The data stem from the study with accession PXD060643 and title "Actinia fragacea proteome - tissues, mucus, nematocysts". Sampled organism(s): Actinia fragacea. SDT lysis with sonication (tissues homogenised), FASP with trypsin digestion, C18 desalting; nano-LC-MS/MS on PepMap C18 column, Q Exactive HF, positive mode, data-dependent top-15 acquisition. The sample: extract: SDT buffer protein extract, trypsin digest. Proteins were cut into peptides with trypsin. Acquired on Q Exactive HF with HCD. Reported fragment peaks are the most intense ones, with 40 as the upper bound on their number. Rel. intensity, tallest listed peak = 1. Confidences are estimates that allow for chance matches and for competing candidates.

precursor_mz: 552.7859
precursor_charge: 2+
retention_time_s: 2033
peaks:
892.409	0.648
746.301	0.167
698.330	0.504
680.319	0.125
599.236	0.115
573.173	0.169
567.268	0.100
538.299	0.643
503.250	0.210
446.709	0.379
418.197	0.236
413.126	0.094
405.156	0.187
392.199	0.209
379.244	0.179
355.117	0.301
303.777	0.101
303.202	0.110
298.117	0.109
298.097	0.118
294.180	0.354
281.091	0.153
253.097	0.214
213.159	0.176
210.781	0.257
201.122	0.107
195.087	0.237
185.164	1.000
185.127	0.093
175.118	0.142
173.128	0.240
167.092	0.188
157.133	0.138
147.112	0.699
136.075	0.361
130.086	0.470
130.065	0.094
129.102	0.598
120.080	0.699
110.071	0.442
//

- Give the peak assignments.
  185.164 -> a2 | 120.080 -> immonium F | 147.112 -> y1 | 892.409 -> y7 | 538.299 -> y4 | 129.102 -> y1-H2O | 698.330 -> y5 | 130.086 -> y1-NH3 | 110.071 -> immonium H | 446.709 -> y7(2+) | 294.180 -> y2 | 355.117 -> internal-GHC(+57.02) | 195.087 -> internal-GH | 418.197 -> y6(2+) | 503.250 -> y8(2+) | 167.092 -> internal-GH-CO | 405.156 -> internal-C(+57.02)PF | 213.159 -> b2 | 298.097 -> internal-HC(+57.02) | 567.268 -> b5

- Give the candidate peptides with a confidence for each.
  {"VIGHC(+57.02)PFFK": "firm"}